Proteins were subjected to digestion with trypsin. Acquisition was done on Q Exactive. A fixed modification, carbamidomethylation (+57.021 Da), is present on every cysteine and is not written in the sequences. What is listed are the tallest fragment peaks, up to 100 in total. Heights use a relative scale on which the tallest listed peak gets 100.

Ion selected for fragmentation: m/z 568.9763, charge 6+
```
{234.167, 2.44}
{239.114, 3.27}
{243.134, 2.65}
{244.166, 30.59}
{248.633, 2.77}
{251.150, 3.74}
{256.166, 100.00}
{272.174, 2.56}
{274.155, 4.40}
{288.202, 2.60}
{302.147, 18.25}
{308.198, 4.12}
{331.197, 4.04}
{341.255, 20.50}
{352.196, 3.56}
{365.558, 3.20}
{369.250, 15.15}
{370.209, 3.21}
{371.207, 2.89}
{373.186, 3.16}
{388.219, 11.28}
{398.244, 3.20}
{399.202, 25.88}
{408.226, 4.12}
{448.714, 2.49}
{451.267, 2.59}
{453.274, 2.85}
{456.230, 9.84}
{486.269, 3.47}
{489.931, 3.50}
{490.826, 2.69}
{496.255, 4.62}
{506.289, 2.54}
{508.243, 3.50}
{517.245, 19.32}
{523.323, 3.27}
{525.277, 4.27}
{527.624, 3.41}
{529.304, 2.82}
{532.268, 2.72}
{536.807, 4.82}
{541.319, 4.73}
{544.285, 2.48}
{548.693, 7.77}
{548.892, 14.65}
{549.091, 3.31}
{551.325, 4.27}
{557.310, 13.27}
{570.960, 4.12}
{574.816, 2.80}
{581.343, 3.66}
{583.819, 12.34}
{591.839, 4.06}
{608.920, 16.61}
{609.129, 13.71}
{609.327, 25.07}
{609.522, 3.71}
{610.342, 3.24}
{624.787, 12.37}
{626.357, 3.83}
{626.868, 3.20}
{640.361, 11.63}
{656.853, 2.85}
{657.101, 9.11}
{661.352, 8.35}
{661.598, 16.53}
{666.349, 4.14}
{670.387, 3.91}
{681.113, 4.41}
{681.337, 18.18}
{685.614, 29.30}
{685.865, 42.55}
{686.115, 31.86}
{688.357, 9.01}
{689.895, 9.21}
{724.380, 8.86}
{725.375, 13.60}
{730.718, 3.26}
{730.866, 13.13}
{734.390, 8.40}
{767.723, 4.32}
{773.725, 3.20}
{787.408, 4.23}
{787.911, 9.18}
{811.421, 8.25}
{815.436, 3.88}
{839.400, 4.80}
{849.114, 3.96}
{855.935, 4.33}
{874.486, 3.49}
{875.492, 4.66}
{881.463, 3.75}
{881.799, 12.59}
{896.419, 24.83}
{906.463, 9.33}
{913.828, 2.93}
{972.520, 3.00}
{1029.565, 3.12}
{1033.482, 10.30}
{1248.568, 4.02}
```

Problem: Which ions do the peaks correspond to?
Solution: 244.166: y(2) +PK, 331.197: y(3) +S, 388.219: y(4) +G, 525.277: y(5) +H, 724.380: y(7) +AQ, 839.400: y(8) +D, 896.419: y(9) +G, 448.714: y(9) 2+, 1033.482: y(10) +H, 517.245: y(10) 2+, 1248.568: y(12) +SQ, 624.787: y(12) 2+, 681.337: y(13) 2+ +I, 730.866: y(14) 2+ +V, 787.408: y(15) 2+ +L, 855.935: y(16) 2+ +H, 570.960: y(16) 3+, 906.463: y(17) 2+ +T, 730.718: y(20) 3+ +QHL, 773.725: y(21) 3+ +E, 811.421: y(22) 3+ +L, 849.114: y(23) 3+ +L, 881.463: y(24) 3+ +P, 913.828: y(25) 3+ +P, 256.166: b(3) +ALA, 369.250: b(4) +I, 523.323: b(6) +PG, 670.387: b(7) +F, 370.209: y(4)-H2O, 341.255: a(4), 302.147: internal PGF, 308.198: internal PPL, 352.196: internal HLT, 399.202: internal PGFP, 451.267: internal THLV, 453.274: internal PLLE, 496.255: internal PGFPP

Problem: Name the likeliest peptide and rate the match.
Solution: ALAIPGFPPLLEQHLTHLVISQHGDAQHGSPK (99%)

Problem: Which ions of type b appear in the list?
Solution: b3, b4, b6 and b7.

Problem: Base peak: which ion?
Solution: The ion observed at m/z 256.166 is b(3). It represents the first 3 residues (ALA), charge 1+.

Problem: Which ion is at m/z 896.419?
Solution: At m/z 896.419: y(9), corresponding to the last 9 residues (GDAQHGSPK), charge 1+.